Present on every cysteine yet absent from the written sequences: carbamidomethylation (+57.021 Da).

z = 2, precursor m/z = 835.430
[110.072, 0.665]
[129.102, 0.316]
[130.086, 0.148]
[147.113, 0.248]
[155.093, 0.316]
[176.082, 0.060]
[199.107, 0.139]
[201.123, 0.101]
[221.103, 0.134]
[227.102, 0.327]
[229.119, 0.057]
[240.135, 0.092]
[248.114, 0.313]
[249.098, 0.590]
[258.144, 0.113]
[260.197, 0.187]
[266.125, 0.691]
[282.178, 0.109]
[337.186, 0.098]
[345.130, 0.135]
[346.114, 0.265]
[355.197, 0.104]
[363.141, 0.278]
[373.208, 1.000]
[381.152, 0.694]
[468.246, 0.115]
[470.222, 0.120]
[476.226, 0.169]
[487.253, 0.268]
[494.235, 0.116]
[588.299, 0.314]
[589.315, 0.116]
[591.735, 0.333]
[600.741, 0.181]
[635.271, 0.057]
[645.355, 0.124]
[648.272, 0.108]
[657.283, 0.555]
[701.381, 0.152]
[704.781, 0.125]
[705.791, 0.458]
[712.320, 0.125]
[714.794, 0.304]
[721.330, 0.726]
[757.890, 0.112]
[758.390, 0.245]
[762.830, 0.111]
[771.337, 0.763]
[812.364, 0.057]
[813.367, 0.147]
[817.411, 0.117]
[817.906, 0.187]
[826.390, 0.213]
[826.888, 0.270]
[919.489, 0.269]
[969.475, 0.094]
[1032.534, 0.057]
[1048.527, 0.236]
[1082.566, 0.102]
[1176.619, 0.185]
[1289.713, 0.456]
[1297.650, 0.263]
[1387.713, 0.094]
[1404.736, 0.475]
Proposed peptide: HQN[+0.9840]LKEFALTNPEK
Probability: 0.99
Competing matches: -
Formula: C74H116N20O24
Calculated monoisotopic mass: 1668.8471 Da
Explained intensity: 60%
Backbone bonds with an ion: 10 of 13
Taxon: Homo sapiens
Order not fixed by the main ion series: H1-Q2, F7-A8, P12-E13
Assigned peaks:
[110.072, 0.665] Imm-H
[129.102, 0.316] y1-H2O
[130.086, 0.148] y1-NH3
[147.113, 0.248] y1
[155.093, 0.316] ?
[176.082, 0.060] ?
[199.107, 0.139] PE-CO internal
[201.123, 0.101] N[+0.9840]L-CO internal
[221.103, 0.134] ?
[227.102, 0.327] PE internal
[229.119, 0.057] N[+0.9840]L internal
[240.135, 0.092] ?
[248.114, 0.313] b2-H2O
[249.098, 0.590] b2-NH3
[258.144, 0.113] y2-H2O
[260.197, 0.187] ?
[266.125, 0.691] b2
[282.178, 0.109] ?
[337.186, 0.098] ?
[345.130, 0.135] ?
[346.114, 0.265] ?
[355.197, 0.104] y3-H2O
[363.141, 0.278] b3-H2O
[373.208, 1.000] y3
[381.152, 0.694] b3
[468.246, 0.115] ?
[470.222, 0.120] y4-NH3
[476.226, 0.169] b4-H2O
[487.253, 0.268] y4
[494.235, 0.116] b4
[588.299, 0.314] y5
[589.315, 0.116] ?
[591.735, 0.333] ?
[600.741, 0.181] ?
[635.271, 0.057] ?
[645.355, 0.124] y11^2+
[648.272, 0.108] ?
[657.283, 0.555] ?
[701.381, 0.152] y6
[704.781, 0.125] ?
[705.791, 0.458] ?
[712.320, 0.125] ?
[714.794, 0.304] ?
[721.330, 0.726] ?
[757.890, 0.112] y13-H2O^2+
[758.390, 0.245] y13-NH3^2+
[762.830, 0.111] ?
[771.337, 0.763] ?
[812.364, 0.057] ?
[813.367, 0.147] ?
[817.411, 0.117] ?
[817.906, 0.187] ?
[826.390, 0.213] ?
[826.888, 0.270] ?
[919.489, 0.269] y8
[969.475, 0.094] b8
[1032.534, 0.057] ?
[1048.527, 0.236] y9
[1082.566, 0.102] b9
[1176.619, 0.185] y10
[1289.713, 0.456] y11
[1297.650, 0.263] b11
[1387.713, 0.094] y12-NH3
[1404.736, 0.475] y12

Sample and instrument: In terms of species, the sample is from Homo sapiens. Peptides were fragmented with HCD.